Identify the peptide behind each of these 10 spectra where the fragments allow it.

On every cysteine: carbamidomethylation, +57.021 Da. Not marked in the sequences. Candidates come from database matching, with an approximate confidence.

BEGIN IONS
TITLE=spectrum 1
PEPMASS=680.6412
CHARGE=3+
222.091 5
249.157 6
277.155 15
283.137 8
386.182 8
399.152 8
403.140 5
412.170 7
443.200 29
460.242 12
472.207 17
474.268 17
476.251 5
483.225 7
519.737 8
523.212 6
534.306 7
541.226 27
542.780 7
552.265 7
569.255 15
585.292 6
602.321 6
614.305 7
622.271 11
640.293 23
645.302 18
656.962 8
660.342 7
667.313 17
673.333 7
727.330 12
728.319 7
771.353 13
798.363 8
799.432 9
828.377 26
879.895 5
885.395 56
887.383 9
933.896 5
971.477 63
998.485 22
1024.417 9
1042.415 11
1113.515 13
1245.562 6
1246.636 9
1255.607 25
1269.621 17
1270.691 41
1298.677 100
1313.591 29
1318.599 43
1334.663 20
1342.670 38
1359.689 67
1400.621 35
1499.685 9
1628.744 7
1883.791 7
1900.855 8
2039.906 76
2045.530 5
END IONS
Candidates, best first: {"WQGGERGLSGPSGPGHM[Oxidation]ASR": "55%"}
Assignments:
- 386.182: b7^2
- 771.353: b7
- 828.377: y8
- 971.477: b9
- 1269.621: b13

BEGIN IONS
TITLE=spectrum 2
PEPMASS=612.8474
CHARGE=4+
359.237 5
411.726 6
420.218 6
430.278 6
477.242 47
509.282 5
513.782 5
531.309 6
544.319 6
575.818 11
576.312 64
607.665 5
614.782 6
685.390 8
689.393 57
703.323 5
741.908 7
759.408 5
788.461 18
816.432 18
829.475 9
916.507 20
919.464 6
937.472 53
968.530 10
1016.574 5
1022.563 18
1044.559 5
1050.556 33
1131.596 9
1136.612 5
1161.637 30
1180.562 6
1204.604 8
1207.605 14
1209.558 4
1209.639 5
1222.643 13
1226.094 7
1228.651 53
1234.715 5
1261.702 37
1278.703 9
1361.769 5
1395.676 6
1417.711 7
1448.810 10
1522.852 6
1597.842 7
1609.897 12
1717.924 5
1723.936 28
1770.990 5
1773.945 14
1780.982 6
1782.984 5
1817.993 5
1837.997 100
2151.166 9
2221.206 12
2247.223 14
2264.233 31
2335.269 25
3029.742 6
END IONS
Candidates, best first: {"LALELEHEKGKLTGLGQSNAALR": "90%"}
Assignments:
- 359.237: y3
- 430.278: y4
- 544.319: y5
- 759.408: y7
- 816.432: y8
- 968.530: y10-H2O
- 1361.769: b12
- 1817.993: b17
- 2151.166: y20
- 2247.223: y21-NH3
- 2264.233: y21
- 2335.269: y22

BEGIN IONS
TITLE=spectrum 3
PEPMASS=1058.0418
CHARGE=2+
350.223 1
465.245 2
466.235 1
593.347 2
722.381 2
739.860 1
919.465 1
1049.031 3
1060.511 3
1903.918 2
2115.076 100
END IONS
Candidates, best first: {"LVHDKELAAEDEQVFLMK": "90%"}
Assignments:
- 350.223: b3
- 465.245: b4
- 593.347: b5
- 722.381: b6
- 739.860: b13^2
- 919.465: b16^2
- 1049.031: precursor-H2O^2
- 2115.076: precursor

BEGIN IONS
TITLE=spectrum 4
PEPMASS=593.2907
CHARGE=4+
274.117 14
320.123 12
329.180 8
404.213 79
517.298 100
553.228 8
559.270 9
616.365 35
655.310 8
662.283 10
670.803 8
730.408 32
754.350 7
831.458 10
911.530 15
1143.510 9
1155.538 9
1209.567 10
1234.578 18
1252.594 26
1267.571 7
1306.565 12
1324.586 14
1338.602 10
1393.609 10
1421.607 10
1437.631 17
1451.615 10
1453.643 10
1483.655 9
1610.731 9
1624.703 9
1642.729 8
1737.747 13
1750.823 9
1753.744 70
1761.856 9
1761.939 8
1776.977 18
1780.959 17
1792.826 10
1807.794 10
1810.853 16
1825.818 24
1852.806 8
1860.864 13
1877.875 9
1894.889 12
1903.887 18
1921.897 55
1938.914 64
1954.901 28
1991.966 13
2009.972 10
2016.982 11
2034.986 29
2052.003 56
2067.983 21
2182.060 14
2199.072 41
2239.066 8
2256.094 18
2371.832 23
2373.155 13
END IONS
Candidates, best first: {"GMFLISASSAGPEMYEIHTNSK": "55%"}
Assignments:
- 1903.887: b18-H2O
- 1921.897: b18
- 2016.982: y19-H2O
- 2034.986: y19
- 2182.060: y20

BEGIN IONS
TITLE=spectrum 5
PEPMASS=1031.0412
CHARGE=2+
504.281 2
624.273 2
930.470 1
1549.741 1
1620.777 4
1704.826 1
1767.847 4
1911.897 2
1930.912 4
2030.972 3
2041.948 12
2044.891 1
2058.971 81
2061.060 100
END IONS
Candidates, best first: {"KFLDGNELTLADCNLLPK": "60%"}
Assignments:
- 504.281: b4
- 930.470: y8
- 1704.826: b15
- 2061.060: precursor

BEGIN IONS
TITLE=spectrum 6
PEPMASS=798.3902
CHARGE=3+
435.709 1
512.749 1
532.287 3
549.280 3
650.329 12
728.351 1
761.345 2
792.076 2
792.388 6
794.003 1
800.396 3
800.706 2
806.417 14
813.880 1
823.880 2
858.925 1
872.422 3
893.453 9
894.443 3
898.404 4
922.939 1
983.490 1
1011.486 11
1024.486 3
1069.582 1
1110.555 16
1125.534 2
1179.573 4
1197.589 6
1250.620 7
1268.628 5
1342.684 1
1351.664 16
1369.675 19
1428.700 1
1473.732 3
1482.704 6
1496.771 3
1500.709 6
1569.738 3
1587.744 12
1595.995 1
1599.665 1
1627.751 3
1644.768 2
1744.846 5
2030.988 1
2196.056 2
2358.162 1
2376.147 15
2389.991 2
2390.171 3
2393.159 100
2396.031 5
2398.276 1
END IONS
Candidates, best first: {"SLENHPKSMTM[Oxidation]M[Oxidation]PALFKENR": "60%"}
Assignments:
- 512.749: b9^2
- 792.388: precursor-H2O^3
- 806.417: b7
- 893.453: b8
- 1024.486: b9
- 1125.534: b10
- 1250.620: y10-H2O
- 1268.628: y10
- 1351.664: y11-H2O
- 1369.675: y11
- 1482.704: y12-H2O
- 1500.709: y12
- 1569.738: y13-H2O
- 1587.744: y13
- 2393.159: precursor

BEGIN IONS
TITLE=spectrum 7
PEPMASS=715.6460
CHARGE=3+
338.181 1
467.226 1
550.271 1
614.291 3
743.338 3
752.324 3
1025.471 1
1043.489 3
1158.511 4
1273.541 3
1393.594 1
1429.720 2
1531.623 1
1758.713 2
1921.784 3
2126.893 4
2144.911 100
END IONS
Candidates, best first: {"MYSGMFRNGLEDGYGEYR": "60%"}
Assignments:
- 338.181: y2
- 467.226: y3
- 1158.511: y10
- 2144.911: precursor

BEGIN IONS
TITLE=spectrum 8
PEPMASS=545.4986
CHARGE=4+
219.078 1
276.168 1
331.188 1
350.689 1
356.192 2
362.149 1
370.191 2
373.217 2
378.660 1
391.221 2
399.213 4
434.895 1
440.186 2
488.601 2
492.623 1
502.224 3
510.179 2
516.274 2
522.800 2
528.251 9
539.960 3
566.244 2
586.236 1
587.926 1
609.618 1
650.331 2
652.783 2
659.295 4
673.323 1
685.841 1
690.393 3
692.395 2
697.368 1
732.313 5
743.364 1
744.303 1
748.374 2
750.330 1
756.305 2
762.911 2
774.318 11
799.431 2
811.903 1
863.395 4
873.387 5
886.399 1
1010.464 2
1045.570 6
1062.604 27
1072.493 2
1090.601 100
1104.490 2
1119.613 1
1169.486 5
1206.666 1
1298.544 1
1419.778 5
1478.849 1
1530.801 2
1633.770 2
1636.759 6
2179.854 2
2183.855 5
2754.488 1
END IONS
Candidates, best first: {"LCFKENAEQGEVDMESHR": "90%"}
Assignments:
- 378.660: y6-H2O^2
- 399.213: y3
- 528.251: y4
- 659.295: y5
- 756.305: y6-H2O
- 774.318: y6
- 863.395: b7
- 873.387: y7
- 1169.486: y10-H2O
- 1298.544: y11-H2O

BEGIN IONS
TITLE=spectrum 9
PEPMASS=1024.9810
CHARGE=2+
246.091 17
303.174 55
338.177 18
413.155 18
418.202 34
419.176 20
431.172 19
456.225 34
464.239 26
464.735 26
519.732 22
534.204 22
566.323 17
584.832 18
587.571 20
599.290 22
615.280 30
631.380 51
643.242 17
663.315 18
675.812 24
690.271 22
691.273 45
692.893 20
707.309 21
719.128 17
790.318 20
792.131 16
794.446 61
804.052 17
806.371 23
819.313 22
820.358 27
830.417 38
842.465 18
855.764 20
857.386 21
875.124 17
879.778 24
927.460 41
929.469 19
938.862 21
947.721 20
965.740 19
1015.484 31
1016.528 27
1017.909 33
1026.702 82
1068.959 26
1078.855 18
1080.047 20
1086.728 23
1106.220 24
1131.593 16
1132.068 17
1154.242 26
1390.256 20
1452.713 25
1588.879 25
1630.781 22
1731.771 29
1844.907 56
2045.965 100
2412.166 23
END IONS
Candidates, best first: {"NAMNMQETYTAYLIETR": "90%"}
Assignments:
- 431.172: b4
- 631.380: y5
- 690.271: b6
- 794.446: y6
- 819.313: b7

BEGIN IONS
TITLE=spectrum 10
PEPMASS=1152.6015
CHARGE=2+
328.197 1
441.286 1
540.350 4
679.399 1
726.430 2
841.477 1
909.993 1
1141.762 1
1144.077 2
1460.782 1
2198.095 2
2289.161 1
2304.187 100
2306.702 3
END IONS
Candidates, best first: {"AKQIVWNGPVGVFEWEAFAR": "60%"}
Assignments:
- 328.197: b3
- 441.286: b4
- 540.350: b5
- 726.430: b6
- 1144.077: precursor-NH3^2
- 2304.187: precursor

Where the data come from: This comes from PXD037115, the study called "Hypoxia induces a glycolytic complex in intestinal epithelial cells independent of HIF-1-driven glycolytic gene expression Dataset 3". Origin (species): Homo sapiens. The study asks how hypoxia promotes glycolysis beyond HIF-1-driven transcription of glycolytic enzymes. Rate-limiting glycolytic enzymes were immunoprecipitated from Caco-2 intestinal epithelial cells kept in normoxia or hypoxia (1% O2), and their interactomes were analysed by mass spectrometry. The peptides result from digestion with trypsin. MS/MS acquired on Q Exactive. The peak lists were processed by MaxQuant, which moves fragments of known charge to their 1+ m/z.